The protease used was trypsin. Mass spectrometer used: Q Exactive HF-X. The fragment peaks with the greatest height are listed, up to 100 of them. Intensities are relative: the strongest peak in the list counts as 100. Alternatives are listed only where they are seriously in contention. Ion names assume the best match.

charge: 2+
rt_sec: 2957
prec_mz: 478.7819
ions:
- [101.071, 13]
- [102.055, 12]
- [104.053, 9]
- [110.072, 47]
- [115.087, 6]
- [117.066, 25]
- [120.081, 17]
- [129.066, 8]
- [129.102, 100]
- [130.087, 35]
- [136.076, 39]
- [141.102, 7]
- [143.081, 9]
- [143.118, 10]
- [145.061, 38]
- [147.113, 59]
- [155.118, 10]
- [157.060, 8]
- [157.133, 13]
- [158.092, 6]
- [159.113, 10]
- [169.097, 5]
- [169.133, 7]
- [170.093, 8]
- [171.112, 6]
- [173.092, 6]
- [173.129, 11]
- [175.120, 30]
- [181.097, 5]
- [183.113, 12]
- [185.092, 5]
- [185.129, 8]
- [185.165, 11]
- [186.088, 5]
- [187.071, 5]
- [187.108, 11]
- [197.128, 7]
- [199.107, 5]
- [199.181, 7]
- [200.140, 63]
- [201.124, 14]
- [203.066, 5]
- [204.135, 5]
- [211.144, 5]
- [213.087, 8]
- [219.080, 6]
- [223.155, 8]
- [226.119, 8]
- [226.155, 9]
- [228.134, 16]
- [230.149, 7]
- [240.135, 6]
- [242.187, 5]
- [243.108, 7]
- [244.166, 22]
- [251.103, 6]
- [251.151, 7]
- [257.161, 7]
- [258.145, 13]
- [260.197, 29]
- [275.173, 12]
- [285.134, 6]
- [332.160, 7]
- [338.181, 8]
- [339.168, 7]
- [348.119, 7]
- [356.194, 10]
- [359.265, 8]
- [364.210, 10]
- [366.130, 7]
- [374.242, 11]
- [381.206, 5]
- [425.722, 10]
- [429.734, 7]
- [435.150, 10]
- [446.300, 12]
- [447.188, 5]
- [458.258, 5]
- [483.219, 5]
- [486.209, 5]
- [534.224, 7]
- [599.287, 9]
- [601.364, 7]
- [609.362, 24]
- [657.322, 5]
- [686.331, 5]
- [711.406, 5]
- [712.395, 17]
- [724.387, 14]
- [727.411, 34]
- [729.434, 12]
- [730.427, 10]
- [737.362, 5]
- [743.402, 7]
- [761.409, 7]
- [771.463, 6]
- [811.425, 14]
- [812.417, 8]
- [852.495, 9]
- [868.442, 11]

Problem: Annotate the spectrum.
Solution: 147.113 (y1 +K) | 275.173 (y2 +Q) | 374.242 (y3 +V) | 244.166 (y4^2 +I) | 601.364 (y5 +N) | 729.434 (y6 +Q) | 228.134 (b2 +NI) | 356.194 (b3 +Q) | 129.102 (y1-18) | 130.087 (y1-17) | 257.161 (y2-18) | 258.145 (y2-17) | 712.395 (y6-17) | 338.181 (b3-18) | 339.168 (b3-17) | 200.140 (a2) | 101.071 (immonium Q)

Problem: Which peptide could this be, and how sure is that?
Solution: NIQNIVQK, probability 99%

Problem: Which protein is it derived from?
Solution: Iron hydrogenase small subunit domain-containing protein (DPMN_125396, A0A9D4GXF5, Dreissena polymorpha), residues 367 to 374.

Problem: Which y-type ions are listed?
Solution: y1, y2, y3, y4, y5 and y6.